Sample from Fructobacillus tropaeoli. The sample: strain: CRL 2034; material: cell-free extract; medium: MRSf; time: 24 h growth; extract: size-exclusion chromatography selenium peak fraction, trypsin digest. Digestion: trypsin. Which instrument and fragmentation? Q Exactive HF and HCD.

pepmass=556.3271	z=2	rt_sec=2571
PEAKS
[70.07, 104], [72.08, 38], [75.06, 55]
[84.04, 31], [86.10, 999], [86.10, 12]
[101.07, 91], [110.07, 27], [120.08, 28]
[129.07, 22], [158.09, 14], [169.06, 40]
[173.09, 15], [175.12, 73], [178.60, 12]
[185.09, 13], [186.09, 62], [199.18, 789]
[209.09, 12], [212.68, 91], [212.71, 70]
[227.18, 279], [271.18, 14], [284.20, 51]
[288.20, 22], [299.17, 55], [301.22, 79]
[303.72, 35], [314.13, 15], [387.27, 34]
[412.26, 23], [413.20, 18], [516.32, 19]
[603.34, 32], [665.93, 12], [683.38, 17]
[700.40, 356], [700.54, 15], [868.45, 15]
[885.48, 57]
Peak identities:
175.12 → y1 +R
288.20 → y2 +L
387.27 → y3 +V
516.32 → y4 +E
603.34 → y5 +S
700.40 → y6 +P
885.48 → y8 +GQ
227.18 → b2 +LI
284.20 → b3 +G
412.26 → b4 +Q
158.09 → y1-NH3
271.18 → y2-NH3
683.38 → y6-NH3
868.45 → y8-NH3
199.18 → a2
185.09 → internal PS
186.09 → internal GQ
299.17 → internal IGQ
314.13 → internal PSE
413.20 → internal PSEV
70.07 → immonium P
72.08 → immonium V
84.04 → immonium E-H2O
86.10 → immonium L/I
101.07 → immonium Q
Plausible peptides:
1. LIGQPSEVLR	99%
PTMs: none
Molecular formula: C49H86N14O15
Calculated monoisotopic mass: 1110.6397 Da
Precursor error: -0.1 ppm
Share of listed intensity explained: 86%
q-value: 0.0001
Order taken from the database: none